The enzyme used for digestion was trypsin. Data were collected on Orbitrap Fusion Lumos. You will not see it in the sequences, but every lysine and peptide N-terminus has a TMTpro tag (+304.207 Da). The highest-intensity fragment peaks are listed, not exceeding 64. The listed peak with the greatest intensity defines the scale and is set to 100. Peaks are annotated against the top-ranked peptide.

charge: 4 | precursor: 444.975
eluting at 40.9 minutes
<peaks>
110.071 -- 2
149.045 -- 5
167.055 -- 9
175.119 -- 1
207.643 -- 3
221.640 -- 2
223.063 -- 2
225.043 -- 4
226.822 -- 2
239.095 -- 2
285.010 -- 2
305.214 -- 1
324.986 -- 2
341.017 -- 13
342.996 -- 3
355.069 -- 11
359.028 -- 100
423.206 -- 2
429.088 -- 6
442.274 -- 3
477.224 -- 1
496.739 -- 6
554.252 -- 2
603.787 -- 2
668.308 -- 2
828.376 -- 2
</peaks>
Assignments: 175.119 (y1), 477.224 (y4), 423.206 (y7 2+), 496.739 (y8 2+), 554.252 (y9 2+), 603.787 (y10 2+), 668.308 (y11 2+), 442.274 (b1), 221.640 (b1 2+), 828.376 (y7-NH3), 110.071 (imm(H)), 305.214 (tag ion)
Hits:
1. HEVDFPRDNGMR - 90%
Modifications: only the fixed ones; Molecular formula: C69[13C]7H118N22[15N]2O23S; Matched intensity: 14%; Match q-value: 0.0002; Order not fixed by the main ion series: P6-D8, N9-M11